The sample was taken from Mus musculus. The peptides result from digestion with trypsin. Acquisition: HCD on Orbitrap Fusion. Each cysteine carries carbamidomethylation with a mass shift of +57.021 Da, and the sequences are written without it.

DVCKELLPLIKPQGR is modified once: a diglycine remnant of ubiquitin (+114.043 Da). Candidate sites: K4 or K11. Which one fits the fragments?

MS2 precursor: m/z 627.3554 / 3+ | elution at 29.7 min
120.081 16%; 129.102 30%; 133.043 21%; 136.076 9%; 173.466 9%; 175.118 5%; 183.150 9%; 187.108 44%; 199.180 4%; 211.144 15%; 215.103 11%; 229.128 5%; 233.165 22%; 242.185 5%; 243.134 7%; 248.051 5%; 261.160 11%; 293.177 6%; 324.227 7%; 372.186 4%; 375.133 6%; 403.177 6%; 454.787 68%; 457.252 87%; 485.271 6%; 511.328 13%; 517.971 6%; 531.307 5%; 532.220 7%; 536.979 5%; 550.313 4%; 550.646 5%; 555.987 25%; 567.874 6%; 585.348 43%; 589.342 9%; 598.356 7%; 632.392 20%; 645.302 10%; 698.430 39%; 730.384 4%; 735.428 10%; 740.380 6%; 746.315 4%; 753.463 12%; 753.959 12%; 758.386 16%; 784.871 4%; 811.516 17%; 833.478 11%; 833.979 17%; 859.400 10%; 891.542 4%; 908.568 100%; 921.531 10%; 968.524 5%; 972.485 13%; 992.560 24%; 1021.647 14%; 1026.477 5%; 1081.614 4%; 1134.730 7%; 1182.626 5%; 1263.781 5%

Modification site K4, peptide DVCK[GG]ELLPLIKPQGR. Putting the modification on K4 matches y8++ at 454.787, y5 at 585.348 and y8 at 908.568; putting it on K11 does not.

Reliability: near certain, 99%
Annotated peaks: 133.04 Imm-C(cam), 175.12 y1, 183.15 internal LP-CO, 187.11 a2, 211.14 internal LP, 215.10 b2, 229.13 y4++, 242.19 internal IK, 243.13 internal EL, 293.18 y5++, 324.23 internal LLP, 372.19 internal K[GG]E, 375.13 b3, 403.18 internal CK[GG], 454.79 y8++, 457.25 y4, 485.27 internal K[GG]EL, 511.33 y9++, 532.22 internal CK[GG]E, 555.99 y13+++, 567.87 y10++, 585.35 y5, 598.36 internal K[GG]ELL, 632.39 y11++, 645.30 internal CK[GG]EL, 698.43 y6, 746.32 b5, 753.46 y12++, 753.96 y12++ iso1, 811.52 y7, 833.48 y13++, 833.98 y13++ iso1, 859.40 b6, 891.54 y8-NH3, 908.57 y8, 972.49 b7, 1021.65 y9, 1134.73 y10, 1182.63 b9, 1263.78 y11